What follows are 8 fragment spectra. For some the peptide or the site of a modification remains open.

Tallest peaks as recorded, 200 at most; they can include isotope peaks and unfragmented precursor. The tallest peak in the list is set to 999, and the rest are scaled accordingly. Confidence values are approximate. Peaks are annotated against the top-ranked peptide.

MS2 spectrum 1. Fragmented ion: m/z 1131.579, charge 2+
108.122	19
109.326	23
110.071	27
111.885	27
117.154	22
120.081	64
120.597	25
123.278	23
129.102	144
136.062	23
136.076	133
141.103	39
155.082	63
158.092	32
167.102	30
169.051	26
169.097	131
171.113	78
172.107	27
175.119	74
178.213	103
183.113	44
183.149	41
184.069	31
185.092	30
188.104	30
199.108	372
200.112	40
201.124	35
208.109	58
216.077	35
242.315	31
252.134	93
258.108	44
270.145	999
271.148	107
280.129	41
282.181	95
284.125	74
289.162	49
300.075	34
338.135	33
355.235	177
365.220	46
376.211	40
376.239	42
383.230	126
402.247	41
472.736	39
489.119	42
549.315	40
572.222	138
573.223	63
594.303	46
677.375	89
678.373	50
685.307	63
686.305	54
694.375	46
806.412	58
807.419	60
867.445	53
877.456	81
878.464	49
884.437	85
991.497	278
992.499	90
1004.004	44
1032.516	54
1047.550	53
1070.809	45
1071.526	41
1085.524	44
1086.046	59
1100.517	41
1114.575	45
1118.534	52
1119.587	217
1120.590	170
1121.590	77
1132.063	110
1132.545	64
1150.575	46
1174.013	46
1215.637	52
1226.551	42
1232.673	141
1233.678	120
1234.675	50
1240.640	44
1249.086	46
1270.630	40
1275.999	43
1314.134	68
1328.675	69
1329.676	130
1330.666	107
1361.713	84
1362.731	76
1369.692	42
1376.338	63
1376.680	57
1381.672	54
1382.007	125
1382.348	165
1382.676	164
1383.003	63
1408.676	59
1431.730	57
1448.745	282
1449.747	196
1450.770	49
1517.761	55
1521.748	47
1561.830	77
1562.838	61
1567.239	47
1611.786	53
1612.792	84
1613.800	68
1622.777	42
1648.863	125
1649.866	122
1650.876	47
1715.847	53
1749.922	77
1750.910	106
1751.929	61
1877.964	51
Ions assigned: none made
Peptide: none found

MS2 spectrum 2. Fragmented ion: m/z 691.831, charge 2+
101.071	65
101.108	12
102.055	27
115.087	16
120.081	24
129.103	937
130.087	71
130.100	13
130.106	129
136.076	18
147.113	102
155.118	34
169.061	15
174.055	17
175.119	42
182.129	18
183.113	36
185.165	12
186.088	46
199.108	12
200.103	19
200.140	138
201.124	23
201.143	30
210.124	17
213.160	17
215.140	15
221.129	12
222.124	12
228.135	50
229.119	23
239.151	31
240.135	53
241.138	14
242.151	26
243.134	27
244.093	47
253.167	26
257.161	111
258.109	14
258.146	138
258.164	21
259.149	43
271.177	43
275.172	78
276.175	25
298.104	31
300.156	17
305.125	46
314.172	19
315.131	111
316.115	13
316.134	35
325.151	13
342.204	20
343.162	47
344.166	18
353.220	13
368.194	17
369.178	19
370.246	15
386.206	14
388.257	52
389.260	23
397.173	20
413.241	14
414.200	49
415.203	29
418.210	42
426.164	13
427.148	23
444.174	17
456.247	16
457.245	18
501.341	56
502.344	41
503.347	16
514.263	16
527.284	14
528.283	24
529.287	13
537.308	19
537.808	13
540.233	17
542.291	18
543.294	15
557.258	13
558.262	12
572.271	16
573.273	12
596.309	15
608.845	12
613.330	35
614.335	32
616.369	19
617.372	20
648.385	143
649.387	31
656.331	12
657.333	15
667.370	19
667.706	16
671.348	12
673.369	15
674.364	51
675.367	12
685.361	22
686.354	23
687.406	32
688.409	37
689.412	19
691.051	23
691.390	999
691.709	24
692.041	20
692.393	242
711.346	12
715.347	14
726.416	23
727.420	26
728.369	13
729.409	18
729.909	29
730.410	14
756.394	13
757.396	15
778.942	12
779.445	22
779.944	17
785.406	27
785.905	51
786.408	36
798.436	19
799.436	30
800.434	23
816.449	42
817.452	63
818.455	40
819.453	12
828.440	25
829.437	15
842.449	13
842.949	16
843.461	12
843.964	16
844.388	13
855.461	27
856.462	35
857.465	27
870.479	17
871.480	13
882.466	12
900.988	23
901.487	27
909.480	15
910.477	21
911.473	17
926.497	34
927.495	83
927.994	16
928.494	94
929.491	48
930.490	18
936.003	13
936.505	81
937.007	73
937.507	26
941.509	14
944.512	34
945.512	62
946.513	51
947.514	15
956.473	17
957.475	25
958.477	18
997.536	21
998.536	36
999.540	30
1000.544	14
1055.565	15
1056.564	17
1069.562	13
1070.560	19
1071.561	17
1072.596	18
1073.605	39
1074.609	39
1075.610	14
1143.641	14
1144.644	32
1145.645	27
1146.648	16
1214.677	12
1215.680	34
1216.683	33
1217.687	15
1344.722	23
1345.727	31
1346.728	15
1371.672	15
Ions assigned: none made
Peptide: unidentified

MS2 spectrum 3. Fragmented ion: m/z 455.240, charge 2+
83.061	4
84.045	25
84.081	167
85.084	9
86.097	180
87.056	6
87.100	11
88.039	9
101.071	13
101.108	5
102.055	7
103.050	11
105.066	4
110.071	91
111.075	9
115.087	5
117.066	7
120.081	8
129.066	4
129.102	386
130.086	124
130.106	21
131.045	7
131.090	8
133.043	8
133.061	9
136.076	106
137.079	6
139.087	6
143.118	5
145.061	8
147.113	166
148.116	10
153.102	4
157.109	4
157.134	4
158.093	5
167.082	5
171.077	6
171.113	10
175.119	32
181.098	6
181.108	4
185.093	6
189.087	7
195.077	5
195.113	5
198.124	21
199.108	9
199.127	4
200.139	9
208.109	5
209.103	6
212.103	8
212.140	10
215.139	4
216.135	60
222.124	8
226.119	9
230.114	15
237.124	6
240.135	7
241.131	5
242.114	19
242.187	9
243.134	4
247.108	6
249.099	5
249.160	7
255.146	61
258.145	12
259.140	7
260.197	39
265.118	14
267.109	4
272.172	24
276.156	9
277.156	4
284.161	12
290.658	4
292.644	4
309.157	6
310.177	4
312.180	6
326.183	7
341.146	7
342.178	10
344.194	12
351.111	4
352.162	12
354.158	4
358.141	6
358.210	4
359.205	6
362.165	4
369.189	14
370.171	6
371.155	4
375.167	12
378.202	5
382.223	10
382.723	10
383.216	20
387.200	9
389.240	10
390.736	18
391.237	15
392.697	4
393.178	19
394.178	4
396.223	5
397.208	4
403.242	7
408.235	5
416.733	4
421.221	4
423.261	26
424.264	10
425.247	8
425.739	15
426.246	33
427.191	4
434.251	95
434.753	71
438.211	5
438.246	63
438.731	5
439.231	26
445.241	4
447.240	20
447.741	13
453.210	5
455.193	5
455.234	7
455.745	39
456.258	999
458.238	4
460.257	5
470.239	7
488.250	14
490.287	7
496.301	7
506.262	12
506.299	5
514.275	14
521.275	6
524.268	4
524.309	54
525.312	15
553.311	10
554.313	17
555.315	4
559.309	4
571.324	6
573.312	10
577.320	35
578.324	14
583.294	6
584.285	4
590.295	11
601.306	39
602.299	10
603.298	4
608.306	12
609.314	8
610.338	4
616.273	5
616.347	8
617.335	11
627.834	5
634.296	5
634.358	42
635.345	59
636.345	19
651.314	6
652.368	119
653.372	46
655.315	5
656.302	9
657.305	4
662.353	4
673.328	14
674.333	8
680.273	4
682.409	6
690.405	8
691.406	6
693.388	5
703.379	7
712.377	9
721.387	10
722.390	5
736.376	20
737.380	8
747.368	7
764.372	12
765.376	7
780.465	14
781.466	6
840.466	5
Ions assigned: none made
Peptide: no confident match

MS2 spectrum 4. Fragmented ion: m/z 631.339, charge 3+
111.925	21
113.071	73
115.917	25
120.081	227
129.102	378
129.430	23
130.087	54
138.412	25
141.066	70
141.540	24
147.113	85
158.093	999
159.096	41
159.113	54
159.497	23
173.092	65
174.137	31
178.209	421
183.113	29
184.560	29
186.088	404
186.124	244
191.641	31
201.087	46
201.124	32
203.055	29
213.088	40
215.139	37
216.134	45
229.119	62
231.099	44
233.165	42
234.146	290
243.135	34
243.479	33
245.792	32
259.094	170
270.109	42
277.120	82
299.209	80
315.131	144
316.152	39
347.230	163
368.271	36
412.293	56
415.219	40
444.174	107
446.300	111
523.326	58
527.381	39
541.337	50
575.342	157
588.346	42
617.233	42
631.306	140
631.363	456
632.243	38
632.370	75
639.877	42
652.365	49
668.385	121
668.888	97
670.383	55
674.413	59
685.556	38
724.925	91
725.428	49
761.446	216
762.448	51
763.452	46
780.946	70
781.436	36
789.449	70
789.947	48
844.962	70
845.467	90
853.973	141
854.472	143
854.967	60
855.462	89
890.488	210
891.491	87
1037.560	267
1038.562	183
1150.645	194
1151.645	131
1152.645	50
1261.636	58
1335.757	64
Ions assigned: none made
Peptide: none found

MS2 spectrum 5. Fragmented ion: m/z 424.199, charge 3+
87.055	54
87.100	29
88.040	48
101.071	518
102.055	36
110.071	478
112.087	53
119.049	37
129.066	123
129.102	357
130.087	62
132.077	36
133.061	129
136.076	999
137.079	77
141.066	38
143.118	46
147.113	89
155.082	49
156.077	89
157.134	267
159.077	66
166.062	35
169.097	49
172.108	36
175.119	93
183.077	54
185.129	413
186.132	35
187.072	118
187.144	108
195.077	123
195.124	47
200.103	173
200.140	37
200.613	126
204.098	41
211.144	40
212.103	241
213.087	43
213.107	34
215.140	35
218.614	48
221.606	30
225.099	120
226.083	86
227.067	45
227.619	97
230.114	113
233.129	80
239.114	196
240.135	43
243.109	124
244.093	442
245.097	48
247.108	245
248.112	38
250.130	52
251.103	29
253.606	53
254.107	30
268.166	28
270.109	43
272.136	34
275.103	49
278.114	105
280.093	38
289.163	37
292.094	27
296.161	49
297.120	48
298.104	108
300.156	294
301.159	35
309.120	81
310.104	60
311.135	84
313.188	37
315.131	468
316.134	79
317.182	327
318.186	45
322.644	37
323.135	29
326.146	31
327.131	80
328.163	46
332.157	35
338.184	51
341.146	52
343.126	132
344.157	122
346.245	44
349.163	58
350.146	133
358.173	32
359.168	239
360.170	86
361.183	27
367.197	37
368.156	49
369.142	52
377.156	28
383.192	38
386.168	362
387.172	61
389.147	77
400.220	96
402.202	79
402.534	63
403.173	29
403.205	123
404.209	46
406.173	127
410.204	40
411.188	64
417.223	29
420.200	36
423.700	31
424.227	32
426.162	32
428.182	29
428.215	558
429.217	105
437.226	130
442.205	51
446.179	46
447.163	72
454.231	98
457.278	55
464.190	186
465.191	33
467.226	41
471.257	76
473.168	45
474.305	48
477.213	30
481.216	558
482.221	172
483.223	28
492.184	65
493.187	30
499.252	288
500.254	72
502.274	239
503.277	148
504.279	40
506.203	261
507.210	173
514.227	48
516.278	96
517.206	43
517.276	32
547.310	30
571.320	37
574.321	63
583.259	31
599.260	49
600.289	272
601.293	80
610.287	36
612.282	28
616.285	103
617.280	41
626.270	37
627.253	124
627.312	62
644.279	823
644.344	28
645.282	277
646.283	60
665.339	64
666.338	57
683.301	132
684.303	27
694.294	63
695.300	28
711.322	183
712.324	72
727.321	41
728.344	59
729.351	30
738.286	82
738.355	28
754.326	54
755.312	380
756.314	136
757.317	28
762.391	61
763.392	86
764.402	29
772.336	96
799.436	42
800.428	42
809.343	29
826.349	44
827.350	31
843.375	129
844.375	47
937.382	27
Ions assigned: {"87.055": "imm(N)", "101.071": "imm(Q)", "112.087": "imm(R-NH3)", "129.102": "y1-H2O", "130.087": "y1-NH3", "147.113": "y1", "185.129": "a2", "186.132": "a2 isotope", "300.156": "b3", "301.159": "b3 isotope", "317.182": "y3-H3PO4", "318.186": "y3-H3PO4 isotope", "400.220": "a4", "410.204": "b4-H2O", "411.188": "b4-NH3", "420.200": "b8-NH3 2+", "428.215": "b4", "429.217": "b4 isotope", "471.257": "a5", "477.213": "y8-H2O 2+", "499.252": "b5", "500.254": "b5 isotope", "754.326": "y6-H2O", "755.312": "y6-NH3", "756.314": "y6-NH3 isotope", "757.317": "y6-NH3 2nd isotope", "772.336": "y6", "826.349": "y7-NH3", "827.350": "y7-NH3 isotope", "843.375": "y7", "844.375": "y7 isotope"}
Peptide: [+42.0106]-GLSQASRNTS[+79.9663]K
Conf.: 0.80
Close rivals: [+42.0106]-GLSQASRNT[+79.9663]SK, 0.15

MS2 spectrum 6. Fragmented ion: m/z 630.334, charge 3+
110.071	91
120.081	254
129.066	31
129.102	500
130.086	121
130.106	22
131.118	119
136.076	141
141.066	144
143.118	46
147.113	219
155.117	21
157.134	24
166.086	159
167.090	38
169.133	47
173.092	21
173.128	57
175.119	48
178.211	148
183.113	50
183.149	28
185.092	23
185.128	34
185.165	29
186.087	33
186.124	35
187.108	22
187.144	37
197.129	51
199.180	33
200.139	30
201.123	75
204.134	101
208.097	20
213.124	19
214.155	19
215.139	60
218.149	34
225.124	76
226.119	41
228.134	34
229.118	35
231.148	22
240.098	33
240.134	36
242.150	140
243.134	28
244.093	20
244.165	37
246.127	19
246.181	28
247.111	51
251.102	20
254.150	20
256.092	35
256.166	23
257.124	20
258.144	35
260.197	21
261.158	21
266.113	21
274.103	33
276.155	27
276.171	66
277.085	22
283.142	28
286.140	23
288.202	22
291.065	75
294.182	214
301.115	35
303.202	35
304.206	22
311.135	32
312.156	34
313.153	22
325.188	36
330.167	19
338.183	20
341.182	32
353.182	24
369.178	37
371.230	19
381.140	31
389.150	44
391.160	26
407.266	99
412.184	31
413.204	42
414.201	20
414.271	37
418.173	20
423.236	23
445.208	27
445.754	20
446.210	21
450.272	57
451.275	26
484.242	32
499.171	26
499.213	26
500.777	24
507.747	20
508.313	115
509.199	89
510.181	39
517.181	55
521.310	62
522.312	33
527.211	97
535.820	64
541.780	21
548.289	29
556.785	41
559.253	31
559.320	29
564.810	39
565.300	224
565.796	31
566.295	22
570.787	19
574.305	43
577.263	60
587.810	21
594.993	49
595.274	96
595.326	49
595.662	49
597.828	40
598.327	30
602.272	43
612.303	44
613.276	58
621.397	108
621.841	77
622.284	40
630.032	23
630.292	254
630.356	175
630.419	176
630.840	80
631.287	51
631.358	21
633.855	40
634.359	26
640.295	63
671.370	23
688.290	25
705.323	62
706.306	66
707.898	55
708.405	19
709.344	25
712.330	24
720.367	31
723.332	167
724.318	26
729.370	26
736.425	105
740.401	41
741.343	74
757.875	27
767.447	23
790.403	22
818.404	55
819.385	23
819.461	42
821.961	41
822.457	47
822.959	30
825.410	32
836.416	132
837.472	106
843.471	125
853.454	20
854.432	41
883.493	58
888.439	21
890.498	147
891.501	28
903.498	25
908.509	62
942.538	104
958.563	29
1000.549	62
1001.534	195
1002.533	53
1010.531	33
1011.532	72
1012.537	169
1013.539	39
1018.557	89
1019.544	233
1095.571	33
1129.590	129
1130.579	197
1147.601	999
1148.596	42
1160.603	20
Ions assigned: {"120.081": "imm(F)", "129.066": "a1", "129.102": "y1-H2O", "130.086": "y1-NH3", "130.106": "y1-H2O isotope", "147.113": "y1", "204.134": "y3 2+", "242.150": "a2", "276.171": "y2-H2O", "294.182": "y2", "407.266": "y3", "508.313": "y4", "621.397": "y5", "736.425": "y6", "883.493": "y7", "908.509": "b8-H3PO4"}
Peptide: [+42.0106]-NIETLS[+79.9663]IIFN[+0.9840]LTLFK
Conf.: 0.55
Close rivals: [+42.0106]-NIET[+79.9663]LSIIFN[+0.9840]LTLFK, 0.45

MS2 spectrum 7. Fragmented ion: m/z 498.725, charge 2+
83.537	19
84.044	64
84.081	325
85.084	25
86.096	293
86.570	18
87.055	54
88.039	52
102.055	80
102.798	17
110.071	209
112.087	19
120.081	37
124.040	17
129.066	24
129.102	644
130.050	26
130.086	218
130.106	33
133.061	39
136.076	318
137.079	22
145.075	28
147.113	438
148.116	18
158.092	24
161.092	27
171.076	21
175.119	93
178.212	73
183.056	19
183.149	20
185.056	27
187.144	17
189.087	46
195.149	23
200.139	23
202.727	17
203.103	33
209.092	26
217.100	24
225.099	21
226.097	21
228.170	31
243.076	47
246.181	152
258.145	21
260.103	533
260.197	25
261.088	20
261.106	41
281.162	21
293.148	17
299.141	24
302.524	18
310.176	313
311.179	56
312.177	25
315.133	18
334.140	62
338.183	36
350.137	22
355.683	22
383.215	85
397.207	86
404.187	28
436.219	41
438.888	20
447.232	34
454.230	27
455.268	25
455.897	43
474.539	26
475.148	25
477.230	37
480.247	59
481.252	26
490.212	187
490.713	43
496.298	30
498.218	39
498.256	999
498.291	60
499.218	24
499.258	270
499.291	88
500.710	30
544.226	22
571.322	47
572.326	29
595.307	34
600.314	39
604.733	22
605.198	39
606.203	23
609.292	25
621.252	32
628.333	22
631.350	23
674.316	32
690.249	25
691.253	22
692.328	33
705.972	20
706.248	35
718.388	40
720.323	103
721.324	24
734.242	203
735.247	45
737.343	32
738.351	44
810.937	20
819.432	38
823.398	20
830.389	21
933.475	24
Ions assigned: {"84.044": "imm(E-H2O)", "84.081": "imm(K-NH3)", "85.084": "imm(K-NH3) isotope", "102.055": "imm(E)", "129.102": "y1-H2O", "130.086": "y1-NH3", "130.106": "y1-H2O isotope", "136.076": "imm(Y)", "137.079": "imm(Y) isotope", "147.113": "y1", "148.116": "y1 isotope", "228.170": "b2", "293.148": "y2-NH3", "310.176": "y2", "311.179": "y2 isotope", "312.177": "y2 2nd isotope", "397.207": "y3", "490.212": "precursor-NH3 2+", "490.713": "precursor-NH3 2+ isotope"}
Peptide: KVY[+79.9663]ESYK
Conf.: 0.99
Order taken from the database: K1-V2, Y3-E4

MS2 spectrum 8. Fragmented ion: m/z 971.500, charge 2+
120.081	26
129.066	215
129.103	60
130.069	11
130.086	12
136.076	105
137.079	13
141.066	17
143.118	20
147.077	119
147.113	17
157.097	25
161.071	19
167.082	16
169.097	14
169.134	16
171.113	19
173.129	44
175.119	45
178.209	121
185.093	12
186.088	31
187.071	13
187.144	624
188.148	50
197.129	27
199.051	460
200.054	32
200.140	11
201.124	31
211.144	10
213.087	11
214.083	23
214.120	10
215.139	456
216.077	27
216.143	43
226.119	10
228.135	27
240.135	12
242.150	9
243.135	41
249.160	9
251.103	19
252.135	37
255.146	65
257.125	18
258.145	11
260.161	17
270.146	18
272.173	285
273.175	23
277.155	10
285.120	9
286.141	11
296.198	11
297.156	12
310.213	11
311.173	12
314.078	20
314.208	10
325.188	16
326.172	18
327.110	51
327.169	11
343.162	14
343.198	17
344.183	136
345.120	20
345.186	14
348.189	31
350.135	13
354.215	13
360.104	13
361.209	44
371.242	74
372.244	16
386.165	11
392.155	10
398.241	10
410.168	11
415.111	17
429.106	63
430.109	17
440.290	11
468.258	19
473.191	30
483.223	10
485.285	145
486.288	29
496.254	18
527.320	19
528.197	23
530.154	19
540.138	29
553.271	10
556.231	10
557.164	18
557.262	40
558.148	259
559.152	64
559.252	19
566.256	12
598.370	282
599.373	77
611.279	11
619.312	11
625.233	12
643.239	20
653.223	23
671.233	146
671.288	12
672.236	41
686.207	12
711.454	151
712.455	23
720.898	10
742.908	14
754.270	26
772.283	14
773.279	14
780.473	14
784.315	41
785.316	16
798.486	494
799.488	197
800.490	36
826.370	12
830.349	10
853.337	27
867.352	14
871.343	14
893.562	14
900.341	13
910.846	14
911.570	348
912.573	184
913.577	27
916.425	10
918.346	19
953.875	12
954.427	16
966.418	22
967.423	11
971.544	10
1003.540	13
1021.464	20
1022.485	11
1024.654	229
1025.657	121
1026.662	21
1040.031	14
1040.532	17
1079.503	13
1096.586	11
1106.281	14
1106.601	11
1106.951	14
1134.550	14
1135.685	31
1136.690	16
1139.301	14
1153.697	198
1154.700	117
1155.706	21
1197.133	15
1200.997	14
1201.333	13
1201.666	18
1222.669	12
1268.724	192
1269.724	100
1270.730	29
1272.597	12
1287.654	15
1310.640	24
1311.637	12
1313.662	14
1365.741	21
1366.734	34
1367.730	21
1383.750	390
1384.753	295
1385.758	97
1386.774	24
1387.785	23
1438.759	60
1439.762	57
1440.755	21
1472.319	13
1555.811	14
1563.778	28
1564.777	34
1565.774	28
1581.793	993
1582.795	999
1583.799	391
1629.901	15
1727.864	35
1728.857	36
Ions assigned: none made
Peptide: no peptide assigned

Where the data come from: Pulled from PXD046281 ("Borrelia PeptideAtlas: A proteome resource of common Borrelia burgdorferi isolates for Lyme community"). The sample is from Borreliella burgdorferi. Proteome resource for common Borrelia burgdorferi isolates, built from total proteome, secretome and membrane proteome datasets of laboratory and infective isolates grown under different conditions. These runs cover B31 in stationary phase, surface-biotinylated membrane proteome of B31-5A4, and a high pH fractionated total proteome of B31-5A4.